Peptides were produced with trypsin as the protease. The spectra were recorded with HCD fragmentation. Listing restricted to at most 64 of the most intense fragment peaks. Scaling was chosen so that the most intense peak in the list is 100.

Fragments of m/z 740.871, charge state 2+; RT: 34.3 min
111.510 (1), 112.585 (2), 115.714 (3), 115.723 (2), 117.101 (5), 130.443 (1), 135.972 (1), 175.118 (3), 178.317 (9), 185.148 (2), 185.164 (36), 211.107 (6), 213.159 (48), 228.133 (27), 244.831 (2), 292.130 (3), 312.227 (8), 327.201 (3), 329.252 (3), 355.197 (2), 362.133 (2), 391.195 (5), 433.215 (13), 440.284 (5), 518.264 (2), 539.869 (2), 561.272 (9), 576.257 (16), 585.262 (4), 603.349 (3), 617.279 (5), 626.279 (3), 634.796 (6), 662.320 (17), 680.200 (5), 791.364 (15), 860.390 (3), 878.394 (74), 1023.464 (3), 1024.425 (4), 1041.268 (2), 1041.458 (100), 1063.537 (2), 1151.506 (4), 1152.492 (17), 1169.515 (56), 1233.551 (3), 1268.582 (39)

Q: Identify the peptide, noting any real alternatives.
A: LVVQYSETQGSNR
Certainty: 0.99

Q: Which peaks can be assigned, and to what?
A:
175.118,y1
185.164,a2
213.159,b2
228.133,internal-VQ
292.130,internal-QY
312.227,b3
327.201,internal-VVQ
391.195,internal-VQY
433.215,y4
440.284,b4
561.272,y5
576.257,y10-H2O^2+
585.262,y10^2+
603.349,b5
626.279,y11-NH3^2+
634.796,y11^2+
662.320,y6
791.364,y7
860.390,y8-H2O
878.394,y8
1024.425,y9-NH3
1041.458,y9
1151.506,y10-H2O
1152.492,y10-NH3
1169.515,y10
1268.582,y11

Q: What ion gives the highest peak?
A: It is y9 at m/z 1041.458: the last 9 residues (YSETQGSNR), charge 1+.

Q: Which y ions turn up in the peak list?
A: y1, y4, y5, y6, y7, y8, y9, y10 and y11.

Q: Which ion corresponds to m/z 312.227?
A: Peak m/z 312.227 -> b3: the first 3 residues (LVV), charge 1+.

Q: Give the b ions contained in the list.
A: b2, b3, b4 and b5.